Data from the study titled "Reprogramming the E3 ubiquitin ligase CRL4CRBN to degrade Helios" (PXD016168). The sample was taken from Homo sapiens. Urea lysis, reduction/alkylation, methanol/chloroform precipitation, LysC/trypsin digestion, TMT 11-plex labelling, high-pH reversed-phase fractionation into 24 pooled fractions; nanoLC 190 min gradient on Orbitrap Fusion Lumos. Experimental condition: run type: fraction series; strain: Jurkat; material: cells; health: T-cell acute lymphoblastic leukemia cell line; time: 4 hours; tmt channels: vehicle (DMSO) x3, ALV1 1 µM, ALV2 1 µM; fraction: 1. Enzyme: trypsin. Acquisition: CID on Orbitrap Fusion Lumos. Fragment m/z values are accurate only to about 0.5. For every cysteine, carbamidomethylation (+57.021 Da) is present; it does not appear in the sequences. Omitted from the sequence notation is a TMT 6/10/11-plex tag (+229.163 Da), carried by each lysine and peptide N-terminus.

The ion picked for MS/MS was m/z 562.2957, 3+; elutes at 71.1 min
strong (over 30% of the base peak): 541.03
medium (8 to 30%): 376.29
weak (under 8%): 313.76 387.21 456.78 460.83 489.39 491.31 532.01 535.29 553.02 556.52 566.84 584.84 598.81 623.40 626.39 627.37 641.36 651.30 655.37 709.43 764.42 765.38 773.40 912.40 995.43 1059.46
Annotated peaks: 313.76 -> y3^2, 376.29 -> y1, 456.78 -> b6^2, 489.39 -> y2, 491.31 -> b3, 556.52 -> p-18^3, 598.81 -> b8^2, 626.39 -> y3, 627.37 -> y3 M+1, 651.30 -> b4, 655.37 -> b9^2, 765.38 -> b5, 912.40 -> b6, 1059.46 -> b7
Proposed sequence: GGFCNFM(+15.99)HLK [high, 99%]
Theoretical neutral mass: 1683.8631 Da; Precursor error: +1.3 ppm; Explained intensity: 31%; Protein: Splicing factor U2AF 35 kDa subunit (U2AF1, Q01081); Protein's organism: Homo sapiens; Precursor neutral mass: 1683.865 Da; Order not shown by the fragments: G1-F3